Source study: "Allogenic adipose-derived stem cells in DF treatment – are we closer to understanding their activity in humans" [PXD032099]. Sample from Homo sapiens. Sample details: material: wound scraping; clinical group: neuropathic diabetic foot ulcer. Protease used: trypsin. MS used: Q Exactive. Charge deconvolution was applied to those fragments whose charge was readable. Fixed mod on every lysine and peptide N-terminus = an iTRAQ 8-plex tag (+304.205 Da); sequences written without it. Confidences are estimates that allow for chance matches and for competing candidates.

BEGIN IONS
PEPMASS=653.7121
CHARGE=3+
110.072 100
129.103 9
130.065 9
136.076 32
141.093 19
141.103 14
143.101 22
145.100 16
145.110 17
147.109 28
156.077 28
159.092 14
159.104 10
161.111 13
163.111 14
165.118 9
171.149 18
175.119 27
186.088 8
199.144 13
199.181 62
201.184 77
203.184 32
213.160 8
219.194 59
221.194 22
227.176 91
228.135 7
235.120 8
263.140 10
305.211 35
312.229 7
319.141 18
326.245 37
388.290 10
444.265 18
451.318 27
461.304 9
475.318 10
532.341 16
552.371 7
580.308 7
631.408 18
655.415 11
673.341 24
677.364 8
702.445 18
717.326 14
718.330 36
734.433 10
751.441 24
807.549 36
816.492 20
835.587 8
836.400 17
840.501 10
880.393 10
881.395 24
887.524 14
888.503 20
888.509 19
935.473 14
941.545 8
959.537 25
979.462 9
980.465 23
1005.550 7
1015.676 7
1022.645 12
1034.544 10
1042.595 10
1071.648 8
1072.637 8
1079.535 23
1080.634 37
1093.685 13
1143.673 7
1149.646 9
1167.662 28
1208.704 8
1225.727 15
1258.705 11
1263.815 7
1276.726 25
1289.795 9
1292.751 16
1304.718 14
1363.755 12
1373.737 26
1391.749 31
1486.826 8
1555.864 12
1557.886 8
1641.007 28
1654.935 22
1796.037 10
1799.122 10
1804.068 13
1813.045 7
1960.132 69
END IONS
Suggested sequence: VAGVANALAHKYH 0.99
Modifications: only the fixed ones
Formula: C75[13C]14H143N25[15N]2O22
Mass error: -8.5 ppm
Intensity explained: 23%
Bonds covered: 12 of 12
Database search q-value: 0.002
Order not shown by the fragments: none
Explained peaks: 110.072: immonium H; 305.211: intact tag; 136.076: immonium Y; 1641.007: b11; 156.077: y1; 959.537: y5; 751.441: y3; 816.492: b6; 888.503: y4; 319.141: y2; 702.445: b5; 631.408: b4; 532.341: b3; 887.524: b7; 1804.068: b12; 1555.864: y12; 475.318: b2; 1208.704: b10; 1071.648: b9; 228.135: AGV internal